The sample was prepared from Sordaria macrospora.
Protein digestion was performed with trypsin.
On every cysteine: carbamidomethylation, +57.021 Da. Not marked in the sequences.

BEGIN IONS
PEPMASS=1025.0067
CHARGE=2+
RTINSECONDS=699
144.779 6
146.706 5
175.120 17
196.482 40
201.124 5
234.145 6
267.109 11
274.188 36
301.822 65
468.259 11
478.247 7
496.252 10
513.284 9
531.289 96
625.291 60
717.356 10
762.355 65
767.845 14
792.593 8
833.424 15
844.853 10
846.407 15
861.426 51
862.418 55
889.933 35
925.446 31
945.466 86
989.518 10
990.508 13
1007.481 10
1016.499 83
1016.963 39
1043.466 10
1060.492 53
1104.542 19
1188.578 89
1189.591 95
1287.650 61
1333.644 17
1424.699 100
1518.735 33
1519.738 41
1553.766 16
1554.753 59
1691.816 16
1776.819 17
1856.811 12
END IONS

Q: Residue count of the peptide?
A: 18 residues.

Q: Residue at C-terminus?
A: Arginine (R).

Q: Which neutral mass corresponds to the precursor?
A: The neutral mass is 2047.999 Da, from (m/z − 1.00728) × 2.

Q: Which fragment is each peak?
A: y1 at 175.120, b2 at 201.124, internal HE at 267.109, y2 at 274.188, a5 at 468.259, b5-H2O at 478.247, b5 at 496.252, y4-H2O at 513.284, y4 at 531.289, b6 at 625.291, y6 at 717.356, b7 at 762.355, a8 at 833.424, y7 at 846.407, b8 at 861.426, y8 at 945.466, b9 at 989.518, precursor-NH3(2+) at 1016.499, y9-NH3 at 1043.466, y9 at 1060.492, b10 at 1104.542, y10 at 1188.578, y10+i at 1189.591, y11 at 1287.650, y12 at 1424.699, b14 at 1518.735, b14+i at 1519.738, y13 at 1553.766

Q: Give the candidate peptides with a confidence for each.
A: SLASHEHVKDVEADQEVR 0.99

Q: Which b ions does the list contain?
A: b2, b5, b6, b7, b8, b9, b10 and b14.

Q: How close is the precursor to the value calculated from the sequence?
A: The theoretical value, m/z 1025.0034, yields a relative error of +3.2 ppm.